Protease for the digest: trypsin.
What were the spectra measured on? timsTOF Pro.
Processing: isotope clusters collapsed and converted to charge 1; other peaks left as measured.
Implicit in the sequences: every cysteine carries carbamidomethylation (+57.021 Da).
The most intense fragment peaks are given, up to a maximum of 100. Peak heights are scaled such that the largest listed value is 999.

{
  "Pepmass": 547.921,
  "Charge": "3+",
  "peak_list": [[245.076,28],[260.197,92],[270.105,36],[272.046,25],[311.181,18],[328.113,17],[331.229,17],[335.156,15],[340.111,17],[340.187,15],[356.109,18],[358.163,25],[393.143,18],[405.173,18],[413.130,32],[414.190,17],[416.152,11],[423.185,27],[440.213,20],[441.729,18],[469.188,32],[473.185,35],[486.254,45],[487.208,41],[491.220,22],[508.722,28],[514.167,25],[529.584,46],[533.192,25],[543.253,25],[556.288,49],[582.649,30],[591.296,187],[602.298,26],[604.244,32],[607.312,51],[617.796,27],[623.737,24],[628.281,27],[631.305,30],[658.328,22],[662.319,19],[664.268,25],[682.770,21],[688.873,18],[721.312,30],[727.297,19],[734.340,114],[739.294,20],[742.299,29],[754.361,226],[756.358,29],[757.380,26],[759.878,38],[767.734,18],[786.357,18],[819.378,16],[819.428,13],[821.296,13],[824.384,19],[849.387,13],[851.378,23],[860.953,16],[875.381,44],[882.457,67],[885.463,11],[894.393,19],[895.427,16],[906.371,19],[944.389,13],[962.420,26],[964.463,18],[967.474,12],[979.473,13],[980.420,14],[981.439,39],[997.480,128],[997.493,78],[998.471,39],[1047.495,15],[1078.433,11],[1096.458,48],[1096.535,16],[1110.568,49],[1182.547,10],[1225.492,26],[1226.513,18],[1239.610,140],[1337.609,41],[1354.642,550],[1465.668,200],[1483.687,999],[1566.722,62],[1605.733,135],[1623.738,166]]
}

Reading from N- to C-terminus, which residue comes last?
Lysine, i.e. K.

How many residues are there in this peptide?
Residue count: 14.

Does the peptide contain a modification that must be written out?
None.

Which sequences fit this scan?
GTEDELDKYSEDLK (prob. 99%)

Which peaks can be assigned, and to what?
y(2) +LK at 260.197 | y(5) +SED at 591.296 | y(6) +Y at 754.361 | y(7) +K at 882.457 | y(7)(2+) at 441.729 | y(8) +D at 997.480 | y(9) +L at 1110.568 | y(10) +E at 1239.610 | y(11) +D at 1354.642 | y(12) +E at 1483.687 | y(4)-H2O at 486.254 | y(8)-H2O at 979.473 | y(11)-NH3 at 1337.609 | y(12)-H2O at 1465.668 | y(13)-H2O at 1566.722 | b(3)-H2O at 270.105 | b(7)-H2O at 742.299 | b(12)-H2O(2+) at 682.770 | internal-ED at 245.076 | internal-DEL at 358.163 | internal-DELD at 473.185

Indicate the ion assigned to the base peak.
The annotation at m/z 1483.687 is y(12), which stands for the last 12 residues (EDELDKYSEDLK), charge 1+.

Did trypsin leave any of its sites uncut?
1 found, after K8.